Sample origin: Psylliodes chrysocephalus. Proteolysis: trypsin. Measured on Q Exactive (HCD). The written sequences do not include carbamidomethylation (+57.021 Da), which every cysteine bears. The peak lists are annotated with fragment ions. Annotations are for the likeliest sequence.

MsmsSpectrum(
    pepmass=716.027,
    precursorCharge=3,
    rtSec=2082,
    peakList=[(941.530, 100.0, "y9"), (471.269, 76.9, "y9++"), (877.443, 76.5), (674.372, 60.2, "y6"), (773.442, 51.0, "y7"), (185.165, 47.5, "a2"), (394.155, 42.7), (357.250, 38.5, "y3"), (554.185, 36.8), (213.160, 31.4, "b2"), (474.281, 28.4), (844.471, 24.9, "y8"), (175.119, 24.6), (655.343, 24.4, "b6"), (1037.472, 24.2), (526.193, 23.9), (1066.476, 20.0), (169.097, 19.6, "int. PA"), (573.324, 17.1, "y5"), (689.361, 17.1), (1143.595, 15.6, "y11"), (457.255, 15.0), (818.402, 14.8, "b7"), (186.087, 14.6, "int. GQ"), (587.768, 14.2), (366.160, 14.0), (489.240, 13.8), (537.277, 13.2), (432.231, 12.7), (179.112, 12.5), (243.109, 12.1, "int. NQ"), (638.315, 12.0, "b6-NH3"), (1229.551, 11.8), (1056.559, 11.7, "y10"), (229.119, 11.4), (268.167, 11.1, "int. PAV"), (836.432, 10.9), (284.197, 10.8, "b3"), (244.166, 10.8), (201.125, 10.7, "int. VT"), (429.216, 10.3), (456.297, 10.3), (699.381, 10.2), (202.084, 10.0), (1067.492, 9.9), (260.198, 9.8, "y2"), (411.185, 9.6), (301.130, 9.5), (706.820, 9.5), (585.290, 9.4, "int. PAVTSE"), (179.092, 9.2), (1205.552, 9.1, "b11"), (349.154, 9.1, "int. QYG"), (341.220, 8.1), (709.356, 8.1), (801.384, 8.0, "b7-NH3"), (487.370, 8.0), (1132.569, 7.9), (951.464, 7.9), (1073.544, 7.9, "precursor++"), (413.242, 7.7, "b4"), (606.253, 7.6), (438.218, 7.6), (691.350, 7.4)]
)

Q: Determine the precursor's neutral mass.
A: It comes to 2145.059 Da, via (m/z − 1.00728) × 3.

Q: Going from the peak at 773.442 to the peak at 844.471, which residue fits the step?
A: The interval measures 71.029 and matches alanine (A), residue mass 71.037.

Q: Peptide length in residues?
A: It contains 20 residues.

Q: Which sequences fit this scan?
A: VIAENQYGQSDPAVTSEPIK
Probability correct: 99%

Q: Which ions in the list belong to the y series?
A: y2, y3, y5, y6, y7, y8, y9, y10 and y11.